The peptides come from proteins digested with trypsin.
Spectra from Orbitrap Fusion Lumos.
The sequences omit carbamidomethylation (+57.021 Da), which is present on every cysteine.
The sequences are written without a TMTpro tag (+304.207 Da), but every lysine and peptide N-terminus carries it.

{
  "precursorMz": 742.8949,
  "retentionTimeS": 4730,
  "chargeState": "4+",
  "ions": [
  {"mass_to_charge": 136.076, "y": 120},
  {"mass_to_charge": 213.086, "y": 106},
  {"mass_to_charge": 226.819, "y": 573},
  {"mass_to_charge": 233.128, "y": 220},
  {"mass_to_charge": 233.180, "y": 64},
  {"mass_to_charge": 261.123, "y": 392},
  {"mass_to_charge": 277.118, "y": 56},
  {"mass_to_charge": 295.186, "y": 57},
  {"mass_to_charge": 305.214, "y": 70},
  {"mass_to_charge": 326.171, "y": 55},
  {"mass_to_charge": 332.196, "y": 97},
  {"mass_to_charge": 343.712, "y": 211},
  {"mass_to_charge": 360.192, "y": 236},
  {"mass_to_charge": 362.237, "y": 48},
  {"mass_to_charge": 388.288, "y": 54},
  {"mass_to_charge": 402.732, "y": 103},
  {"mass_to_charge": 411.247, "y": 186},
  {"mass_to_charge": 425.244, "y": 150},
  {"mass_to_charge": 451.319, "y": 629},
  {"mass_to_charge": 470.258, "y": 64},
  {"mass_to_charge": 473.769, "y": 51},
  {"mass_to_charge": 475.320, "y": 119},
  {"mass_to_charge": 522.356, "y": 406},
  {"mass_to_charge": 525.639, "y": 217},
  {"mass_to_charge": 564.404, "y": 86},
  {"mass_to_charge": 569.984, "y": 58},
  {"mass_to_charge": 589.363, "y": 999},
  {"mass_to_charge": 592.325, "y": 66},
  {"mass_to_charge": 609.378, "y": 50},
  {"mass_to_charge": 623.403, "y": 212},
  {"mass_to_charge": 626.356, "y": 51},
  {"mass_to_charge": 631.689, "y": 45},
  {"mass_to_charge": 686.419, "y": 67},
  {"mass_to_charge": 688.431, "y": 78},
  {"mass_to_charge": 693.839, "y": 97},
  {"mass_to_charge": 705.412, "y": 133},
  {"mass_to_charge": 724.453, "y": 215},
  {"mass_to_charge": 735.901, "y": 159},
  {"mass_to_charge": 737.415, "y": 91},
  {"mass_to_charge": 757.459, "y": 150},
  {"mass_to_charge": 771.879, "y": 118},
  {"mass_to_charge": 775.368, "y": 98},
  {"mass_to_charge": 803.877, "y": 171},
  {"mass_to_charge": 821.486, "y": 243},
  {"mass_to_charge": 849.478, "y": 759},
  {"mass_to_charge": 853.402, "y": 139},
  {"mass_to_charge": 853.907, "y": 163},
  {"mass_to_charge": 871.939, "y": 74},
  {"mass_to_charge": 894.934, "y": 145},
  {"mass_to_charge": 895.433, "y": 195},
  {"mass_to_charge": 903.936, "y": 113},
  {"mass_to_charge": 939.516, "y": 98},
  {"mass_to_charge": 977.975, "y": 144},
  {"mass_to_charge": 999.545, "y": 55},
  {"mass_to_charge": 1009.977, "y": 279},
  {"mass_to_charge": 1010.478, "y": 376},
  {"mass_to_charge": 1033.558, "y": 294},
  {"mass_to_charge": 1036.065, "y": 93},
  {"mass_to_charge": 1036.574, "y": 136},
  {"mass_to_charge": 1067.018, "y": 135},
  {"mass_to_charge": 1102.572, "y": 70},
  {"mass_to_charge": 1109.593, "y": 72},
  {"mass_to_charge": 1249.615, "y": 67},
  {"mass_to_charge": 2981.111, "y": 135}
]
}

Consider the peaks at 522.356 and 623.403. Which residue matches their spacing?
The difference is 101.047, which corresponds to threonine (T), residue mass 101.048.

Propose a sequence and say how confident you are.
TGELYAYM(ox)HYGVTPDLLTTAK, probability 0.99

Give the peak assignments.
136.08: immonium Y; 305.21: intact tag; 326.17: int. PDL; 451.32: y1; 522.36: y2; 592.33: b3; 623.40: y3; 693.84: b9++; 705.41: b4; 724.45: y4; 775.37: b10++; 803.88: b11++; 894.93: b13-H2O++; 895.43: b13-H2O++ isotope; 903.94: b13++; 939.52: b6; 1009.98: b15++; 1010.48: b15++ isotope; 1102.57: b7; 1249.62: b8

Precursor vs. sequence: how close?
Calculated m/z: 742.8960; error: -1.5 ppm.

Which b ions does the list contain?
b3, b4, b6, b7, b8, b9, b10, b11, b13 and b15.

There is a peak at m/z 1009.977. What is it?
Assignment for m/z 1009.977: b15++, i.e. the first 15 residues (TGELYAYMHYGVTPD), charge 2+.